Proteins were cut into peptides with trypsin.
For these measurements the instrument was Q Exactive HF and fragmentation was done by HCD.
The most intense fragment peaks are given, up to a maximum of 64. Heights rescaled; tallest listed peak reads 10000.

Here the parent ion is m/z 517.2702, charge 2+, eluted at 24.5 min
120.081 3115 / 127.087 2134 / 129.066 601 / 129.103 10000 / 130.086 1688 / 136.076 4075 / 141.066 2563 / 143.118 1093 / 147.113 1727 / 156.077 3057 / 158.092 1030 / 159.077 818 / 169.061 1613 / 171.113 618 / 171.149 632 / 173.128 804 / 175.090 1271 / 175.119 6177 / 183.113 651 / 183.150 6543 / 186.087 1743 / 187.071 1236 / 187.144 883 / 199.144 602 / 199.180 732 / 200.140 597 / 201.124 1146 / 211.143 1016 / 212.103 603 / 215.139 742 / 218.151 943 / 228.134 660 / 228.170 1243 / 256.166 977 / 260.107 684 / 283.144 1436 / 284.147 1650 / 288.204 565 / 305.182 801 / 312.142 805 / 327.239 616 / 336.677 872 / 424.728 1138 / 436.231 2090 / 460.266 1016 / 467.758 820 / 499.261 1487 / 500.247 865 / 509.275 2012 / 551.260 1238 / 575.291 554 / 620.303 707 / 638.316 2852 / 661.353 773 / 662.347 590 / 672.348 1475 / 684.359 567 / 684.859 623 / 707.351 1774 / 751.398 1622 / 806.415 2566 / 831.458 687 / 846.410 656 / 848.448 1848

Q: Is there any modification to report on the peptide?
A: Yes. To report: deamidation on Q5.

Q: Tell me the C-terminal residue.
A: Lysine (K)

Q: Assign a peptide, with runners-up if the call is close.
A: ANPIQ(deam)GFSAK
Assignment confidence: 99%

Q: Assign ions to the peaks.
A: immonium F at 120.081, y1-H2O at 129.103, y1-NH3 at 130.086, y1 at 147.113, a2 at 158.092, b2-NH3 at 169.061, b2 at 186.087, y2-H2O at 200.140, y2-NH3 at 201.124, y2 at 218.151, b3 at 283.144, y3 at 305.182, y8++ at 424.728, y5 at 509.275, y6-H2O at 620.303, y6 at 638.316, y7 at 751.398, y8 at 848.448

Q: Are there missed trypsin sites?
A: It has none.